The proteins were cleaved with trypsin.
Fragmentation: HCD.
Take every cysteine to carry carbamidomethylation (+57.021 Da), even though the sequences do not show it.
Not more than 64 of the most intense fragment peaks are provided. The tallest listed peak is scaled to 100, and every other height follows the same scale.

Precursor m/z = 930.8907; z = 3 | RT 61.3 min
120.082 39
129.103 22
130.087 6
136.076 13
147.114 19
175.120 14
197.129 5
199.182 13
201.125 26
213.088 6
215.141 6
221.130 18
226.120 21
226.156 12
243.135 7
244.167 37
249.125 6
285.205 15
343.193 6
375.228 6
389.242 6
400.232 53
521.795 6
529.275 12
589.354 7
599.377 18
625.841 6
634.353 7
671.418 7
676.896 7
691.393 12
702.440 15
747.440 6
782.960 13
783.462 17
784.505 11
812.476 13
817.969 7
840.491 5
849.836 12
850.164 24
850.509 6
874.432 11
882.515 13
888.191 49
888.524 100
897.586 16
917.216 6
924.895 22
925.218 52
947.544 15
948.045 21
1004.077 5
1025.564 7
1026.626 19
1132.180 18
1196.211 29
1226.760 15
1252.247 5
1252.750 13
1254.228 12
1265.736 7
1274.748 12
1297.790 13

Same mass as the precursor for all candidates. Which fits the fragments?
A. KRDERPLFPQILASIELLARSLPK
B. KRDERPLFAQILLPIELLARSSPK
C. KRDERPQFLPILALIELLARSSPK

(A)

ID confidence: confident
Ions assigned: 888.524 is y23+++ iso1, 400.232 is b3+, 925.218 is precursor-NH3+++, 888.191 is y23+++, 120.082 is immonium F, 244.167 is y2+, 1196.211 is y21++, 201.125 is internal SI, 924.895 is precursor-H2O+++, 129.103 is y1-H2O+, 948.045 is b16++ iso1, 226.120 is internal PQ, 1026.626 is y9+, 147.114 is y1+, 783.462 is b13++ iso1, 897.586 is y8+, 285.205 is b2+, 947.544 is b16++, 1226.760 is y11+, 1297.790 is y12+, 782.960 is b13++, 529.275 is b4+, 226.156 is y2-H2O+, 784.505 is y7+, 634.353 is b10++, 817.969 is b14-NH3++, 1025.564 is b8-NH3+, 1265.736 is b22-NH3++, 243.135 is internal IE, 671.418 is y6+, 747.440 is b12++, 130.087 is y1-NH3+, 343.193 is b5++, 521.795 is b8++, 215.141 is internal IE-CO, 625.841 is b10-NH3++, 1004.077 is b17++